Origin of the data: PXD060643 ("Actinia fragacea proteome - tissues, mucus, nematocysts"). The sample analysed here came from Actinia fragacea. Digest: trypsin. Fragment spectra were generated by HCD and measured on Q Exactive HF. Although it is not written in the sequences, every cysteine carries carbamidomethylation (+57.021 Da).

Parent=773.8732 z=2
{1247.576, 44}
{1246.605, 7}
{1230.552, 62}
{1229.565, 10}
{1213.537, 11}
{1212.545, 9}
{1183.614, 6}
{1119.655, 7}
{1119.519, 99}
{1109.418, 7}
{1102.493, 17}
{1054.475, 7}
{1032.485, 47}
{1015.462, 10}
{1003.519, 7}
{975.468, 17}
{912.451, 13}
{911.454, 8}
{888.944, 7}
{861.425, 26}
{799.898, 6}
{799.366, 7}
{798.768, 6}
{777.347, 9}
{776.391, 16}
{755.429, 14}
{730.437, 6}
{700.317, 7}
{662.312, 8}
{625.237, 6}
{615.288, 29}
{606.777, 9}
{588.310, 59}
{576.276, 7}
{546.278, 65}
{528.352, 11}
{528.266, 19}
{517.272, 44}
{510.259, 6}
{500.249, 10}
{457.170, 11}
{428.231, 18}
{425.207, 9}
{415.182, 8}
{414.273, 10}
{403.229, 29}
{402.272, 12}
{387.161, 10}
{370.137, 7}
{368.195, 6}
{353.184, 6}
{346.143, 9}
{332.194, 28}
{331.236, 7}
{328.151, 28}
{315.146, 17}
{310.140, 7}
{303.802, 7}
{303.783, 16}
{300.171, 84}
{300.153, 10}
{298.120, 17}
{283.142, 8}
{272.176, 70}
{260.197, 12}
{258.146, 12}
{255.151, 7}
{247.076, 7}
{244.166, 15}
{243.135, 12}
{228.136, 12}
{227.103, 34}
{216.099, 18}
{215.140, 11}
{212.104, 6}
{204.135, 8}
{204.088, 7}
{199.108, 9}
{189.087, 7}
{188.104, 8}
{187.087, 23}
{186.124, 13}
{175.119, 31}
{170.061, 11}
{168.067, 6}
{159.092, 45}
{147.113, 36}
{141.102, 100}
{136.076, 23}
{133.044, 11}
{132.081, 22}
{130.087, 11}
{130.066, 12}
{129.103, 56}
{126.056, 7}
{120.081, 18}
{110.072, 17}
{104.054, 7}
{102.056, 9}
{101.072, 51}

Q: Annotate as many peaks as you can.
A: 147.113 -> y1 +K, 332.194 -> y3 +GQ, 403.229 -> y4 +A, 517.272 -> y5 +N, 588.310 -> y6 +A, 861.425 -> y8 +SW, 975.468 -> y9 +N, 1032.485 -> y10 +G, 1119.519 -> y11 +S, 1247.576 -> y12 +Q, 300.171 -> b2 +LW, 428.231 -> b3 +Q, 129.103 -> y1-18, 130.087 -> y1-17, 258.146 -> y2-17, 500.249 -> y5-17, 1015.462 -> y10-17, 1102.493 -> y11-17, 1229.565 -> y12-18, 1230.552 -> y12-17, 615.288 -> y12-18^2, 272.176 -> a2, 188.104 -> internal QS-28, 216.099 -> internal QS, 315.146 -> internal WQ, 387.161 -> internal QSGN, 101.072 -> imm. Q, 159.092 -> imm. W

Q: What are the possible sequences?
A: LWQSGNSWANAGQK - very high, 99%

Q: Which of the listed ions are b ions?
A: b2 and b3.

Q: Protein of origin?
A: Zinc finger CCHC domain-containing protein 24-like (LOC116286993, A0A6P8H238, Actinia tenebrosa), residues 46 to 59.